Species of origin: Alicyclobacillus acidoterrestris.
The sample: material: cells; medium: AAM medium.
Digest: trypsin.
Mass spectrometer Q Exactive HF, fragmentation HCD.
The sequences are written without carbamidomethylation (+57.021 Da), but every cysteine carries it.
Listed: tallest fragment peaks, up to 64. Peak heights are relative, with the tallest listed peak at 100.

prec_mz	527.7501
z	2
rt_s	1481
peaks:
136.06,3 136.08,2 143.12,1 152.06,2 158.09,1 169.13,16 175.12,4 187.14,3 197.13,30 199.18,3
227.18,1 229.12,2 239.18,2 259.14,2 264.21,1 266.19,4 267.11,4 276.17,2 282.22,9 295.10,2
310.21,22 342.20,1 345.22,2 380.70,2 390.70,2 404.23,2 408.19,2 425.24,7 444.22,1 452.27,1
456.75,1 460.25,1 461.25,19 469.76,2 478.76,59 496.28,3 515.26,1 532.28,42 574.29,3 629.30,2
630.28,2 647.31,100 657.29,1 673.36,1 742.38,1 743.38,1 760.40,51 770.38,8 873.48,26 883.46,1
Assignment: T(ph)LIDAGQTR (very strong, 99%)
Mods: phosphorylation on T1
Chemical formula: C40H72N13O18P
Precursor error: +0.1 ppm
From protein: Methyl-accepting chemotaxis protein (K1I37_16155, T0BDN8)
Position in protein: 578-586
Protein's organism: Alicyclobacillus acidoterrestris
Neutral mass: 1053.486 Da
Order taken from the database: none
Labelled peaks: 158.09 (y1-17), 175.12 (y1), 197.13 (b2-98), 199.18 (int(LI-28)), 227.18 (int(LI)), 229.12 (int(ID)), 259.14 (y2-17), 267.11 (a2), 276.17 (y2), 295.10 (b2), 310.21 (b3-98), 342.20 (int(LID)), 380.70 (y7^2), 404.23 (y3), 408.19 (b3), 425.24 (b4-98), 444.22 (y4-17), 461.25 (y4), 478.76 (precursor-98^2), 496.28 (b5-98), 515.26 (y5-17), 532.28 (y5), 629.30 (y6-18), 630.28 (y6-17), 647.31 (y6), 742.38 (y7-18), 760.40 (y7), 873.48 (y8)